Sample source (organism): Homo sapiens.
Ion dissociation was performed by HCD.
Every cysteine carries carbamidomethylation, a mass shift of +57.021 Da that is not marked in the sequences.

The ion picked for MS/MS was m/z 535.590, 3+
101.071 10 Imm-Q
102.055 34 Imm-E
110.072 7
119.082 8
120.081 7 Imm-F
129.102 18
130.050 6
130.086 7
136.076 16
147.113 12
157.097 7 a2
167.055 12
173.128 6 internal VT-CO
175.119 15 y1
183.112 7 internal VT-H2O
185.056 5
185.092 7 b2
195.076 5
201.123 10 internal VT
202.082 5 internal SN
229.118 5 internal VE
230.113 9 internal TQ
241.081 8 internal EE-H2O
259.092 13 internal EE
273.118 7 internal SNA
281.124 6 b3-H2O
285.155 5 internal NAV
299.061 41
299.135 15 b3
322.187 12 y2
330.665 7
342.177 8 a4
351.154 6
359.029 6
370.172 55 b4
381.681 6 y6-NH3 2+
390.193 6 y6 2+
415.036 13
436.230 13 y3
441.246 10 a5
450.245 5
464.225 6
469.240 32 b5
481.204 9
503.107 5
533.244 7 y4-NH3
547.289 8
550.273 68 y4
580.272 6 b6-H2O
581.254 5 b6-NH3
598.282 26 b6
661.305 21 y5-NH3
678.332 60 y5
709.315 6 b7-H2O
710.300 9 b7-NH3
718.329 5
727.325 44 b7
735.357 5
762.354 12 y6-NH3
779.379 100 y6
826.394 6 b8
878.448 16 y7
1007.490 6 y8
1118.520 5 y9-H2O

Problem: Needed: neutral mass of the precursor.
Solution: M = (m/z − 1.00728) × 3 = 1603.748 Da.

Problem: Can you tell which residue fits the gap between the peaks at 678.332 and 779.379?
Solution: gap=101.047; residue=threonine (T); residue mass=101.048

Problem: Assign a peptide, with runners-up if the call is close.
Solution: PSNAVEEVTQNNFR
Reliability: 90%